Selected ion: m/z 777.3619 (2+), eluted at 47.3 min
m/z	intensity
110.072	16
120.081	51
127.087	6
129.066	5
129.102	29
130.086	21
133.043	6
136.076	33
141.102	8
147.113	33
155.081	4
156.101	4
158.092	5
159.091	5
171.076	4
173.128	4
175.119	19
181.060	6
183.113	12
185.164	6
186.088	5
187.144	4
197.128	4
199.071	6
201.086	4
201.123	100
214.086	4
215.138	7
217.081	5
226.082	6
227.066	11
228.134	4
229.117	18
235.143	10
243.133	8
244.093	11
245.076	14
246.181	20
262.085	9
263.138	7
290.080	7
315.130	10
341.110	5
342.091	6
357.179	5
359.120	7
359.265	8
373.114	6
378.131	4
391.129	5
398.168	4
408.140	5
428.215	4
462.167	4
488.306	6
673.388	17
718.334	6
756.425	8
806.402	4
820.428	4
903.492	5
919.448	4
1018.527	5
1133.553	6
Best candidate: DLQDDFM[Oxidation]GGAEIVK
Est. probability: 99%
Also possible: none close
Modified residues: oxidation on M7 | Theoretical neutral mass: 1552.7079 Da | Matched intensity: 59% | Bonds covered: 8 of 13 | Measured neutral mass: 1552.709 Da | Residues the ladder does not order: D1-L2, D4-F6, G8-A10
Annotated peaks: 120.081 (immonium F); 129.066 (GA internal); 129.102 (y(1)-H2O); 130.086 (y(1)-NH3); 147.113 (y(1)); 186.088 (GGA internal); 201.086 (AE internal); 201.123 (a(2)); 215.138 (EI-CO internal); 229.117 (b(2)); 243.133 (EI internal); 244.093 (QD internal); 246.181 (y(2)); 262.085 (M[Oxidation]GG internal); 315.130 (GGAE internal); 357.179 (b(3)); 359.120 (QDD internal); 359.265 (y(3)); 378.131 (DDF internal); 488.306 (y(4)); 673.388 (y(7)); 756.425 (y(8)-CH4SO); 820.428 (y(8)); 903.492 (y(9)-CH4SO); 1133.553 (y(11)-CH4SO)

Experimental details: Peptides were produced with trypsin as the protease. Acquired with HCD fragmentation.